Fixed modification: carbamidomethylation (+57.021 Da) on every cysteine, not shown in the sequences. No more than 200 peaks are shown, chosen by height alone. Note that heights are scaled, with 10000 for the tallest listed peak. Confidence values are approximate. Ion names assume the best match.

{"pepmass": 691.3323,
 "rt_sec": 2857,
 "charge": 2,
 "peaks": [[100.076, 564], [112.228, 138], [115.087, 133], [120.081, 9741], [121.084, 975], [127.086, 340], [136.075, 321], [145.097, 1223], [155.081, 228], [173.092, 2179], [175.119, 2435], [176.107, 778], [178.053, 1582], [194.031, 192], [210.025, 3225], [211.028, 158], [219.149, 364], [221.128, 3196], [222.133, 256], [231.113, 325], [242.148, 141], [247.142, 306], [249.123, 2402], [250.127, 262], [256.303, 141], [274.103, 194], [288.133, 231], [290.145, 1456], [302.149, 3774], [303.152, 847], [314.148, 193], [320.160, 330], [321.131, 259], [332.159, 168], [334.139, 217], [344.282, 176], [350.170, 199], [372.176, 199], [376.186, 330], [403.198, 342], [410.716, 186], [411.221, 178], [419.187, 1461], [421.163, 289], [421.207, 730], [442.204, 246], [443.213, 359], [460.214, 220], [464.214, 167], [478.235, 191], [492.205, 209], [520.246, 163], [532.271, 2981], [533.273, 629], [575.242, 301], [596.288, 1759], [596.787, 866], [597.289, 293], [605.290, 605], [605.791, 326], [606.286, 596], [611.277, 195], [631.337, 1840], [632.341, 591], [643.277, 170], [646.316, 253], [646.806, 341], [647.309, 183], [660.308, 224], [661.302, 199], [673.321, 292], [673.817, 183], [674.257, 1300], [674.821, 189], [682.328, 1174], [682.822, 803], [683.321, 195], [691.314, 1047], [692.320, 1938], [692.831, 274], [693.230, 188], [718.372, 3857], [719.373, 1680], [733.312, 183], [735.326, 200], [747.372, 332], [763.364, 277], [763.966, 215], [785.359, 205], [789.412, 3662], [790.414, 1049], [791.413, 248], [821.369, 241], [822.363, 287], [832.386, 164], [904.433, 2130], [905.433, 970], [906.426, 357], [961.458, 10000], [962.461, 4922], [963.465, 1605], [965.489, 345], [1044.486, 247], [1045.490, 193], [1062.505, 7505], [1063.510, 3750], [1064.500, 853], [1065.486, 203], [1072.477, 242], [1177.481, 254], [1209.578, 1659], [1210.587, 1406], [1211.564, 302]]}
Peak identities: 175.119 y1+ +R, 290.145 y2+ +D, 419.187 y3+ +E, 532.271 y4+ +L, 631.337 y5+ +V, 718.372 y6+ +S, 789.412 y7+ +A, 904.433 y8+ +D, 961.458 y9+ +G, 1062.505 y10+ +T, 1209.578 y11+ +F, 605.290 y11++, 173.092 b2+ +AT, 320.160 b3+ +F, 421.207 b4+ +T, 1044.486 y10-H2O+, 596.288 y11-H2O++, 646.806 y12-H2O++, 155.081 b2-H2O+, 302.149 b3-H2O+, 403.198 b4-H2O+, 460.214 b5-H2O+, 575.242 b6-H2O+, 733.312 b8-H2O+, 832.386 b9-H2O+, 145.097 a2+, 682.328 p-H2O++, 221.128 int TF-CO, 231.113 int TF-H2O, 249.123 int TF, 274.103 int TGD, 332.159 int TFT-H2O, 350.170 int TFT, 120.081 imm. F, 121.084 imm. F isotope, 222.133 int TF-CO isotope, 250.127 int TF isotope, 303.152 b3-H2O+ isotope, 533.273 y4+ isotope, 596.787 y11-H2O++ isotope, 597.289 y11-H2O++ 2nd isotope, 605.791 y11++ isotope, 632.341 y5+ isotope, 647.309 y12-H2O++ isotope, 719.373 y6+ isotope, 790.414 y7+ isotope, 791.413 y7+ 2nd isotope, 905.433 y8+ isotope, 962.461 y9+ isotope, 963.465 y9+ 2nd isotope, 1045.490 y10-H2O+ isotope, 1063.510 y10+ isotope, 1210.587 y11+ isotope
Plausible peptides:
  ATFTGDASVLEDR | 0.99
Modified residues: none
Molecular formula: C58H92N16O23
Intensity explained: 79%
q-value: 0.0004
Protein: C-phycocyanin beta subunit (cpcB, Q54714)
Location: 96-108
Taxon: Synechocystis sp.
Measured neutral mass: 1380.650 Da

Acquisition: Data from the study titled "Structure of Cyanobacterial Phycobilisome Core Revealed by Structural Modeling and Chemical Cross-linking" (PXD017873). The sample derives from Synechocystis sp. PCC 6803 substr. GT-S. Sample conditions: treatment: BS3 chemical cross-linking. Proteins were digested with trypsin. The instrument used was Q Exactive HF.